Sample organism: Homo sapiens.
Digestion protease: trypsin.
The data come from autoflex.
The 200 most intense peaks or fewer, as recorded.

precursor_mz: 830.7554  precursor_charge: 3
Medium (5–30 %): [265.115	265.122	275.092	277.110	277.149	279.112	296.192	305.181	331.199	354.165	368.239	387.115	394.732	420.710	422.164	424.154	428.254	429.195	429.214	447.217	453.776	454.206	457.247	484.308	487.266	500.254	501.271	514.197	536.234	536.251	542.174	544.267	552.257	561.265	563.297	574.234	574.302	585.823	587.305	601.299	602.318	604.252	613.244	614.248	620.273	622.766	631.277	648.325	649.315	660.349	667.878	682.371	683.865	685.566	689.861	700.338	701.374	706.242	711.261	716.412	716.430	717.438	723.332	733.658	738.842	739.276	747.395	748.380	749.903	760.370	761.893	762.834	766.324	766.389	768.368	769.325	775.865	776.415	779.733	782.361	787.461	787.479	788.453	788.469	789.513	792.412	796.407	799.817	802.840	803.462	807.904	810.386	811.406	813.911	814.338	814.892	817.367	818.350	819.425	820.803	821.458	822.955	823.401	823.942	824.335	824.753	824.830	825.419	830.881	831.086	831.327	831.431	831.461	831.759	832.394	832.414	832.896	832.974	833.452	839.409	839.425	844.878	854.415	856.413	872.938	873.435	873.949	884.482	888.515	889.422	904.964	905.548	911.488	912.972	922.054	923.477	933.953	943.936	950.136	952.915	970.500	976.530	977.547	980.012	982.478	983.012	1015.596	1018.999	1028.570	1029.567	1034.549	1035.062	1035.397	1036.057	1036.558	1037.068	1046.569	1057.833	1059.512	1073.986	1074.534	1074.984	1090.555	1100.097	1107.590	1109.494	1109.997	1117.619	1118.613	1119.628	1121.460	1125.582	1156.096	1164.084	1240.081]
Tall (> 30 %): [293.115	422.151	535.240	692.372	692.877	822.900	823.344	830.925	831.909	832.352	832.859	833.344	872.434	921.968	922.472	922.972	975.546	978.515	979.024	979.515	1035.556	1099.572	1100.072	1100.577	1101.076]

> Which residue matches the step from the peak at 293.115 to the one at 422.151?
Spacing 129.036 -> glutamate (E), residue mass 129.043.

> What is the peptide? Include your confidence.
YEELIVC[Carbamidomethyl]SHEIAASTAQLVAASK, probability 0.99

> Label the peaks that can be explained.
265.115 is a2 | 293.115 is b2 | 305.181 is y3 | 422.151 is b3 | 535.240 is b4 | 648.325 is b5 | 716.430 is y7 | 717.438 is y7 13C | 747.395 is b6 | 787.461 is y8 | 788.469 is y8 13C | 792.412 is y16++ | 824.753 is p-H2O+++ | 872.434 is y17++ | 872.938 is y17++ 13C | 873.435 is y17++ 13C2 | 888.515 is y9 | 889.422 is b7-H2O | 912.972 is y18-H2O++ | 921.968 is y18++ | 922.472 is y18++ 13C | 922.972 is y18++ 13C2 | 923.477 is y18++ 13C3 | 975.546 is y10 | 978.515 is y19++ | 979.024 is y19++ 13C | 1028.570 is y11-H2O | 1029.567 is y11-H2O 13C | 1035.062 is y20++ | 1035.556 is y20++ 13C | 1036.057 is y20++ 13C2 | 1036.558 is y20++ 13C3 | 1046.569 is y11 | 1090.555 is y21-H2O++ | 1099.572 is y21++ | 1100.072 is y21++ 13C | 1100.577 is y21++ 13C2 | 1101.076 is y21++ 13C3 | 1117.619 is y12 | 1164.084 is y22++